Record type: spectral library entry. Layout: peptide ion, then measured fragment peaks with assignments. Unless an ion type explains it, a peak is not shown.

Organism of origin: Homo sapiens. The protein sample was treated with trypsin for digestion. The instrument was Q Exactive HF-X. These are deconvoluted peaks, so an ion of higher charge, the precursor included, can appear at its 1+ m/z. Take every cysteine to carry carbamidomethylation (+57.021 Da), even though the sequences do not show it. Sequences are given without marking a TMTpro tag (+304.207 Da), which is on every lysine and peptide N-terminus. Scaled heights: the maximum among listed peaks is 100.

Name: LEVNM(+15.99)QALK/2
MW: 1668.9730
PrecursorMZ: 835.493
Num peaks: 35
305.214 44 tag ion
390.304 32 a1
418.299 65 b1
451.321 100 y1
461.182 3 int NM(+15.99)QA
519.347 14 a2
547.342 85 b2
564.405 49 y2
618.416 18 a3
635.443 42 y3
646.411 46 b3
732.460 21 a4
745.492 3 y4-18
746.475 12 y4-17
760.454 42 b4
763.501 19 y4
826.983 3 precursor-17^2
843.492 23 b5-64
846.539 21 y5-64
907.489 8 b5
910.539 5 y5
960.582 28 y6-64
971.550 35 b6-64
1007.556 4 y6-17
1024.578 7 y6
1035.547 12 b6
1042.587 40 b7-64
1059.651 16 y7-64
1106.584 14 b7
1123.648 3 y7
1155.669 26 b8-64
1188.693 15 y8-64
1219.677 10 b8
1252.688 3 y8
1669.984 23 precursor
Conf.: almost certain, 99%

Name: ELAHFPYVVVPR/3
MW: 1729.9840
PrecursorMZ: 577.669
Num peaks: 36
110.072 100 imm. H
112.087 1 imm. R-17
120.081 17 imm. F
136.076 5 imm. Y
158.093 2 y1-17
175.119 7 y1
181.109 1 int AH-28
199.145 1 int VV
209.103 1 int AH
233.129 11 int PY-28
255.146 10 y2-17
257.140 2 int HF-28
261.125 18 int PY
272.172 9 y2
285.135 2 int HF
305.214 6 tag ion
322.188 2 int LAH
354.215 2 y3-17
360.193 17 int PYV
371.240 4 y3
406.263 1 a1
434.258 13 b1
459.261 10 int PYVV
470.309 9 y4
519.347 2 a2
547.342 26 b2
558.330 3 int PYVVV
569.378 14 y5
590.385 7 a3
618.380 85 b3
727.443 15 a4
732.441 15 y6
755.438 25 b4
829.494 26 y7
976.564 3 y8
1113.619 2 y9
Conf.: almost certain, 99%

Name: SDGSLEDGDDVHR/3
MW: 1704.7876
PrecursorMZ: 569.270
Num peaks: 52
110.072 23 imm. H
112.087 3 imm. R-17
145.061 2 int GS
156.593 2 y2^2
157.109 2 y1-18
158.093 4 y1-17
173.056 4 int DG
173.129 5 int SL-28
175.119 45 y1
201.123 2 int SL
215.139 5 int LE-28
217.082 1 int ED-28
227.066 5 int ED-18
231.061 1 int DD
237.135 4 int VH
243.134 3 int LE
245.077 2 int ED
288.084 3 int DGD
295.152 9 y2-17
305.214 4 tag ion
312.178 19 y2
352.162 2 int DVH
392.246 8 b1
394.219 2 y3-17
403.109 3 int DGDD
407.178 2 y7^2
411.247 35 y3
462.694 3 y8-18^2
507.274 21 b2
509.247 2 y4-17
526.274 31 y4
546.287 1 b3-18
564.296 36 b3
623.333 33 a4
624.276 1 y5-17
633.317 46 b4-18
641.301 8 y5
651.328 100 b4
680.311 2 y6-18
681.298 2 y6-17
698.322 50 y6
736.417 10 a5
746.402 6 b5-18
764.412 17 b5
795.338 4 y7-18
796.323 4 y7-17
813.349 47 y7
893.455 4 b6
924.382 18 y8-18
942.392 27 y8
1055.474 2 y9
1295.557 1 b10
Conf.: almost certain, 99%

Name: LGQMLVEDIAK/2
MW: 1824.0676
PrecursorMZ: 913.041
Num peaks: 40
158.093 3 int GQ-28
186.088 6 int GQ
201.124 5 int VE-28
213.160 3 int LV
229.119 5 int VE
245.131 4 int ML
305.215 60 tag ion
317.128 8 int GQM
344.146 5 int VED
390.304 33 a1
418.299 81 b1
430.213 9 int GQML
451.321 100 y1
457.230 4 int LVED
475.321 28 b2
522.358 64 y2
575.385 15 a3
603.380 75 b3
635.443 49 y3
706.426 18 a4
734.421 76 b4
750.470 25 y4
819.510 12 a5
830.478 3 b5-17
847.506 72 b5
861.501 9 y5-18
879.513 29 y5
918.578 6 a6
946.574 40 b6
978.581 22 y6
1075.618 22 b7
1091.665 14 y7
1173.613 4 b8-17
1190.644 64 b8
1222.710 8 y8
1275.732 5 a9
1303.729 16 b9
1374.764 12 b10
1407.784 11 y10
1825.078 46 precursor
Conf.: almost certain, 99%